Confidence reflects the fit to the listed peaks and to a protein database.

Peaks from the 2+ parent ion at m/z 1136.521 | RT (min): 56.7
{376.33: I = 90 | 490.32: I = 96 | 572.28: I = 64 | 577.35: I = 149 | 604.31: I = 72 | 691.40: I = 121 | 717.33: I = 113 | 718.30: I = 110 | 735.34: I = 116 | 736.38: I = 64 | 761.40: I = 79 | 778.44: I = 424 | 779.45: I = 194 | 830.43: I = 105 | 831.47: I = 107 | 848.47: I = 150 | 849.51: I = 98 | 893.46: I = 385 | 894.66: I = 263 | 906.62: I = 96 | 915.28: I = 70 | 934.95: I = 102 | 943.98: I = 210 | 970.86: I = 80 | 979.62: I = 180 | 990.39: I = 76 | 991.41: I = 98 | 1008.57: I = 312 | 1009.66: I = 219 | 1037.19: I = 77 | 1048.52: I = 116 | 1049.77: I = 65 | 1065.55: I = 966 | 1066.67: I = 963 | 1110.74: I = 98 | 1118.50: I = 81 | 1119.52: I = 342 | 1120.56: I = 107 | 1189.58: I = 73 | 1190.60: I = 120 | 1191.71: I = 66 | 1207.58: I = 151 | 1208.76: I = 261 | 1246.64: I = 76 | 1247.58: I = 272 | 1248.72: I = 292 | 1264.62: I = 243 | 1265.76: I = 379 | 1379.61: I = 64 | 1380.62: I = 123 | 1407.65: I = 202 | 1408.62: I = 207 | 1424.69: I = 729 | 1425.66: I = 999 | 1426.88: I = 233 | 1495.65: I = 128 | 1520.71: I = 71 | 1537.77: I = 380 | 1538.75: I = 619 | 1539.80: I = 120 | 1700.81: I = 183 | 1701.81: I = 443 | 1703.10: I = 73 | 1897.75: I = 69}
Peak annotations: 376.33 -> y1 +K(tmt), 490.32 -> y2 +N, 577.35 -> y3 +S, 691.40 -> y4 +N, 778.44 -> y5 +S, 893.46 -> y6 +D, 1008.57 -> y7 +D, 1065.55 -> y8 +G, 1424.69 -> y11 +C(cam)QA, 1537.77 -> y12 +L, 1700.81 -> y13 +Y, 915.28 -> y14(2+) +Q, 572.28 -> b6, 735.34 -> b7 +Y, 848.47 -> b8 +L, 1207.58 -> b11 +C(cam)QA, 1379.61 -> b13 +GD, 761.40 -> y5-17, 1048.52 -> y8-17, 1407.65 -> y11-17, 1520.71 -> y12-17, 717.33 -> b7-18, 830.43 -> b8-18, 831.47 -> b8-17, 990.39 -> b9-18, 1118.50 -> b10-18, 1189.58 -> b11-18, 1190.60 -> b11-17, 991.41 -> b9-17 or y7-17, 1119.52 -> b10-17 or y9-17, 1247.58 -> b12-17 or y10-17, 1264.62 -> y10 or b12, 736.38 -> b7 13C, 779.45 -> y5 13C, 849.51 -> b8 13C, 894.66 -> y6 13C, 1009.66 -> y7 13C, 1191.71 -> b11-17 13C, 1408.62 -> y11-17 13C
Likeliest peptide: LSDAGQYLC(cam)QAGDDSNSNK(tmt) - 99%
Chemical formula: C89[13C]4H147N26[15N]O37S
Theoretical neutral mass: 2271.0276 Da
Protein's organism: Homo sapiens
Stretches of unproven order: L1-G5, C9-A11

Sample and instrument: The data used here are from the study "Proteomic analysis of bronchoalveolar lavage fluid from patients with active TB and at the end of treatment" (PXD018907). Source species: Homo sapiens. The sample: material: bronchoalveolar lavage fluid supernatant; mixed groups: active TB pretreatment and end of treatment in one TMT set; extract: albumin and IgG depleted, C18 StageTip fractionated peptides; fraction: fraction 2. Proteolytic enzyme: trypsin. These are CID spectra acquired on Orbitrap Fusion Lumos. Fragment masses are of low resolution, good to about 0.5 m/z.